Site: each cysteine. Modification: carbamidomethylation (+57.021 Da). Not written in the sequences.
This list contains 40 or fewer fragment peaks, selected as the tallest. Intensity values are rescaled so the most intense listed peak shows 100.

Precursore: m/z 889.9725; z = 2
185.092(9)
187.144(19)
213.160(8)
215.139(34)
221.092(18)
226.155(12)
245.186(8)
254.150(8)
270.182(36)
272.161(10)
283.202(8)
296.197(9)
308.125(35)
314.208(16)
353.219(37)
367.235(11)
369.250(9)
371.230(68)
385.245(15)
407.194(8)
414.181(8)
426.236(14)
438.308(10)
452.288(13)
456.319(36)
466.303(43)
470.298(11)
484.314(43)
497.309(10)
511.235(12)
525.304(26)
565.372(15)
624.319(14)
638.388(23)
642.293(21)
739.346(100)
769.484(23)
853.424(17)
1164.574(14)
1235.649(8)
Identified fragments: 769.48 y7; 245.19 y2
Candidate peptides:
1. GVDPPCGVLDPKEAVLL (0.60)

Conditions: The sample comes from Caenorhabditis elegans. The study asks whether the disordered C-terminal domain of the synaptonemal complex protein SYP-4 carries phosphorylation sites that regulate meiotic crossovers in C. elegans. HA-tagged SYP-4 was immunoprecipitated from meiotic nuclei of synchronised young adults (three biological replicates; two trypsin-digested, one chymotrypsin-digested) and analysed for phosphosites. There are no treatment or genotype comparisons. The sample: strain: syp-4::ha(ie29); gfp::cosa-1(meIs8); genotype: HA-tagged SYP-4, GFP-tagged COSA-1; material: meiotic nuclei from germline; time: young adult (48 hours after L1); medium: peptone-enriched nematode growth medium with E. coli OP50; treatment: bait: anti-HA antibody (SYP-4::HA); extract: anti-HA immunoprecipitation, in-gel digestion. The enzyme used for digestion was chymotrypsin.